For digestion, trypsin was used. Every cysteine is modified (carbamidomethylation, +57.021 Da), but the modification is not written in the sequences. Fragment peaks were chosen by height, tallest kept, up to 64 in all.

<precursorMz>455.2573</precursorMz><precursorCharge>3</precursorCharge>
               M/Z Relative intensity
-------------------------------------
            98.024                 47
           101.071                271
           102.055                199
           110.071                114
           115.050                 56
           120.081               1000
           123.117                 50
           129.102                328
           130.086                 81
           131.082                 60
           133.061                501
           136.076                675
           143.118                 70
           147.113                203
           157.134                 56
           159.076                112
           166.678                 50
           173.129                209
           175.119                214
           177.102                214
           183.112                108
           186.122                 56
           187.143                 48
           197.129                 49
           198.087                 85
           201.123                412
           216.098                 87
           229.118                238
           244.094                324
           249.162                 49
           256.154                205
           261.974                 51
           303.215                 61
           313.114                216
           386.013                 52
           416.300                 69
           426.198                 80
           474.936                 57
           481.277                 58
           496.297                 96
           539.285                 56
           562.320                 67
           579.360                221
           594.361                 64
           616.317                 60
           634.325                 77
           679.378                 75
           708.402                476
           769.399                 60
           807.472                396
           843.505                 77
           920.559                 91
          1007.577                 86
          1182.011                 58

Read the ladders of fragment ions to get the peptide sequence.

The precursor is at m/z 455.2573, its charge is 3+, and its neutral mass is 1362.750 Da.

y ladder, starting at 19.018 for water plus a proton, read from the C-terminus:
y1 147.113: +128.095 = K
y2 303.215: +156.102 = R
y3 416.300: +113.085 = L/I
y4 579.360: +163.060 = Y
y5 708.402: +129.042 = E
y6 807.472: +99.070 = V
y7 920.559: +113.087 = L/I
y8 1007.577: +87.018 = S
Last y ion to whole peptide (MH+): 356.18 = a stretch that the mass alone does not identify

Reading, N- to C-terminus: <356.18>SLVEYLRK (unresolved stretches are given as masses). Any L could be I.

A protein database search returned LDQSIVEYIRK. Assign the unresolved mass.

LDQ accounts for the 356.18 gap (calc. 356.170).
The peptide's calculated mass is 1362.751 Da.

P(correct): 99%
Ion assignments:
m/z 147.113: y1 +K
m/z 303.215: y2 +R
m/z 416.300: y3 +I
m/z 579.360: y4 +Y
m/z 708.402: y5 +E
m/z 807.472: y6 +V
m/z 920.559: y7 +I
m/z 1007.577: y8 +S
m/z 229.118: b2 +LD
m/z 129.102: y1-H2O
m/z 130.086: y1-NH3
m/z 426.198: b4-H2O
m/z 539.285: b5-H2O
m/z 201.123: a2
m/z 101.071: immonium Q
m/z 102.055: immonium E
m/z 136.076: immonium Y